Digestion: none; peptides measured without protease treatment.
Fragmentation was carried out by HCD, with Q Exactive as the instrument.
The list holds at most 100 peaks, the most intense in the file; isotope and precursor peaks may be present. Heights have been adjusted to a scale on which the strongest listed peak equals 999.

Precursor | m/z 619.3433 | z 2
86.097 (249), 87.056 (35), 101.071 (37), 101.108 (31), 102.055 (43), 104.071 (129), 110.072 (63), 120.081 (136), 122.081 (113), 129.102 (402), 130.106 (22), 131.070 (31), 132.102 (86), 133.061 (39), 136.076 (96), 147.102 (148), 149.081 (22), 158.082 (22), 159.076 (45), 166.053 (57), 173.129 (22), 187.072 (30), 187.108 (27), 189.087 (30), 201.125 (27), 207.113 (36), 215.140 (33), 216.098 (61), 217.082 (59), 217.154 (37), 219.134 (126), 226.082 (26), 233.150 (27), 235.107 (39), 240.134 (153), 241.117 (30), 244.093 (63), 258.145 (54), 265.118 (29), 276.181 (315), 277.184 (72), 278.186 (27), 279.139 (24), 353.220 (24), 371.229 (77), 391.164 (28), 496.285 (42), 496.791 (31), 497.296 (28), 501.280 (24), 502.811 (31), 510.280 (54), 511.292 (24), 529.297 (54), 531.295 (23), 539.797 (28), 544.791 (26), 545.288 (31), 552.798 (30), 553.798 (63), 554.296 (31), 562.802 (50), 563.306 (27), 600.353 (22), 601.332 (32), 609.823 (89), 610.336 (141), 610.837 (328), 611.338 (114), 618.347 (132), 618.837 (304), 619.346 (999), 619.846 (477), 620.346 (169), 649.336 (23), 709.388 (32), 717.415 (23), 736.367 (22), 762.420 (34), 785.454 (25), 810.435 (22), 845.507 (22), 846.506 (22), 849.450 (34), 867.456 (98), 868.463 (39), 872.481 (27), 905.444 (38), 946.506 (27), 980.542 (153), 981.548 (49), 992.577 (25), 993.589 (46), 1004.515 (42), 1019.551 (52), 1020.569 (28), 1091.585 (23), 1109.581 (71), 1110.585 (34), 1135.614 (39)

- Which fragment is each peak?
  - 132.102: y1
- 219.134: y2
- 709.388: y6
- 810.435: y7
- 867.456: y8
- 980.542: y9
- 1109.581: y10
- 258.145: b2
- 371.229: b3
- 529.297: b5
- 785.454: b7
- 872.481: b8
- 1019.551: b9
- 510.280: b9++
- 553.798: b10++
- 201.125: y2-H2O
- 849.450: y8-H2O
- 240.134: b2-H2O
- 241.117: b2-NH3
- 353.220: b3-H2O
- 511.292: b5-H2O
- 501.280: b9-H2O++
- 544.791: b10-H2O++
- 545.288: b10-NH3++
- 101.108: a1
- 610.336: prec-H2O++
- 619.346: prec++
- 159.076: GT internal
- 207.113: SF-CO internal
- 216.098: QS internal
- 235.107: SF internal
- 86.097: imm. L/I
- 101.071: imm. Q
- 102.055: imm. E
- 120.081: imm. F
- 554.296: b10++ isotope
- 619.846: prec++ isotope
- 620.346: prec++ 2nd isotope
- 868.463: y8 isotope
- 981.548: y9 isotope
- 1110.585: y10 isotope

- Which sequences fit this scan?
  - KEIGTKQSFSL - near certain

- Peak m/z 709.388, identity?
  Peak m/z 709.388 -> y6: the last 6 residues (KQSFSL), charge 1+.